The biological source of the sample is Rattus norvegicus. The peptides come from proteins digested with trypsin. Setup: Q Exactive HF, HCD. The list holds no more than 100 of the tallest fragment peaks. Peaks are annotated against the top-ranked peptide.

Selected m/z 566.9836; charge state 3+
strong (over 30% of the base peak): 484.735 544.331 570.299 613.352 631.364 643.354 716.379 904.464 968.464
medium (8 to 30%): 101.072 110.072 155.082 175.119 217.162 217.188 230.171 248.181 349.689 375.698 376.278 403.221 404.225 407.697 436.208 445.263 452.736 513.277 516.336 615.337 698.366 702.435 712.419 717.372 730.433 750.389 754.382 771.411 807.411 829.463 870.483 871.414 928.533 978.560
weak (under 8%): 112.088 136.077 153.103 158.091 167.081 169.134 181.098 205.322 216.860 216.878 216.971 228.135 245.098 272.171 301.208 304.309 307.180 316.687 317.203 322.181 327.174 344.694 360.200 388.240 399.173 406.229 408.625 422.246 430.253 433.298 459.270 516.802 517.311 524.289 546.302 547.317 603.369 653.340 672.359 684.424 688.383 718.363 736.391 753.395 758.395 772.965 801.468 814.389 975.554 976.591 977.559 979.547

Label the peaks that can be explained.
175.119 = y1, 360.200 = y3, 459.270 = y4, 546.302 = y5, 643.354 = y6, 322.181 = y6 2+, 771.411 = y7, 870.483 = y8, 301.208 = b1, 430.253 = b2, 615.337 = b4, 716.379 = b5, 829.463 = b6, 928.533 = b7, 158.091 = y1-NH3, 753.395 = y7-H2O, 754.382 = y7-NH3, 698.366 = b5-H2O, 688.383 = a5, 801.468 = a6, 101.072 = imm Q, 112.088 = imm R-NH3, 230.171 = cleaved tag

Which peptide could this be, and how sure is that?
(+229.16)-AEGQTLVQPSVANR (99%)

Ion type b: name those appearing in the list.
b1, b2, b4, b5, b6 and b7.

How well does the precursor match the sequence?
+1.5 ppm, based on a calculated m/z of 566.9827.